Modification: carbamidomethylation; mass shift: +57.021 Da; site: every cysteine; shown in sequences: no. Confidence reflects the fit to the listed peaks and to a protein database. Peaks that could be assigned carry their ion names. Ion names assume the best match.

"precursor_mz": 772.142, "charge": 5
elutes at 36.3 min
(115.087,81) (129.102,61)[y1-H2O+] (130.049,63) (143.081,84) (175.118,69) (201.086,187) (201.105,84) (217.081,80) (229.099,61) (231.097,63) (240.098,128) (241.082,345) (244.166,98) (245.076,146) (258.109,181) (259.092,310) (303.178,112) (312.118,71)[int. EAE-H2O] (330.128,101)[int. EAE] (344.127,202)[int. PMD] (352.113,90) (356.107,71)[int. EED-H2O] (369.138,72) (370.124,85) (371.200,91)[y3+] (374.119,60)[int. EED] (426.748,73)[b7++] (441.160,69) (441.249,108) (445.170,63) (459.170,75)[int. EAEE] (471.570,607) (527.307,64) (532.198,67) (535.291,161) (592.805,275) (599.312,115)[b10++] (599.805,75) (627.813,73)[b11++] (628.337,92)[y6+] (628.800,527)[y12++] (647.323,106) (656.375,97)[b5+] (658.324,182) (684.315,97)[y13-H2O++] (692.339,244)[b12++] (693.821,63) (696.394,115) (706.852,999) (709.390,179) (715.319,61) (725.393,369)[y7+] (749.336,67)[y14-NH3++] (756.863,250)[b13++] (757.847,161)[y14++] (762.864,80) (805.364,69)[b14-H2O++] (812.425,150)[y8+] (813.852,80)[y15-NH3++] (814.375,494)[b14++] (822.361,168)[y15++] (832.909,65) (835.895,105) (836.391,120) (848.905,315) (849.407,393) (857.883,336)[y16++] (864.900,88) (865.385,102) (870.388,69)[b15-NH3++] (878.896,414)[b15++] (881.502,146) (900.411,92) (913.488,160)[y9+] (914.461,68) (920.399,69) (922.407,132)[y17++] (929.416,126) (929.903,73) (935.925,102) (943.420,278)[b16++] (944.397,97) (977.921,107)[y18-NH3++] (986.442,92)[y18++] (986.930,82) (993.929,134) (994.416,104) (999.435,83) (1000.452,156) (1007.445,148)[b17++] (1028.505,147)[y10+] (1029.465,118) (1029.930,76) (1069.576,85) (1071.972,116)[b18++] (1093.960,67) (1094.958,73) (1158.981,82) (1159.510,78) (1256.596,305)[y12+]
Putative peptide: RIKEEPVSEEGEEDEEQEAEEEPMDTSPSGLHSK
Conf.: very strong, 99%
Other candidates: none found
Mods: none; Monoisotopic mass: 3855.6752 Da; Bonds covered: 20 of 33; Protein match: DNA-directed RNA polymerase III subunit RPC5 (POLR3E, Q9NVU0); Residues: 496-529; Observed mass: 3855.674 Da; Order not fixed by the main ion series: R1-E5, P6-V7, S8-E10, P23-M24, S29-L31, H32-K34

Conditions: Origin (species): Homo sapiens. Precursor fragmentation: HCD.